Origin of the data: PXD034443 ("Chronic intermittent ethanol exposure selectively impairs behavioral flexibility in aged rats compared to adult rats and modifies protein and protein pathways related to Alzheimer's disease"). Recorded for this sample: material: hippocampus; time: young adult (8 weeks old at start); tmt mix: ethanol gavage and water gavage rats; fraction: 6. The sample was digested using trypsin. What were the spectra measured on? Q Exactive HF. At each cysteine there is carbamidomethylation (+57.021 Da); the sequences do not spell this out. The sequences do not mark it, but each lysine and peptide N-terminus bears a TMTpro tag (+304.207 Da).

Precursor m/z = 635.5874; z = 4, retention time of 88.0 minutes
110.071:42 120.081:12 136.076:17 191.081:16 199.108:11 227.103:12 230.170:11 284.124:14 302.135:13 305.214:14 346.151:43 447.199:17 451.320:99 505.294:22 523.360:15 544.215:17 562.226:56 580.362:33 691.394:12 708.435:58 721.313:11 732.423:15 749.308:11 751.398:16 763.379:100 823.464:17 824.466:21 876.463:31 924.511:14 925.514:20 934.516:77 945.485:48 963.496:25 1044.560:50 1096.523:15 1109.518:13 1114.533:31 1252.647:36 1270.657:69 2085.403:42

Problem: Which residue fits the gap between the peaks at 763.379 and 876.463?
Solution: With a residue mass of 113.084, leucine or isoleucine (L/I) matches the gap of 113.084.

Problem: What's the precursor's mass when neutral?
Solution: M = (m/z − 1.00728) × 4 = 2538.320 Da.

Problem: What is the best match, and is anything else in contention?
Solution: AEEELSVDSVLEPEQEK, probability 99%

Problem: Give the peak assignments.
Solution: 451.320 y1 | 580.362 y2 | 934.516 y5 | 505.294 b2 | 763.379 b4 | 876.463 b5 | 963.496 b6 | 691.394 y3-NH3 | 945.485 b6-H2O | 1044.560 b7-H2O | 199.108 int EP-CO | 227.103 int EP | 284.124 int SVD-H2O | 302.135 int SVD | 305.214 whole tag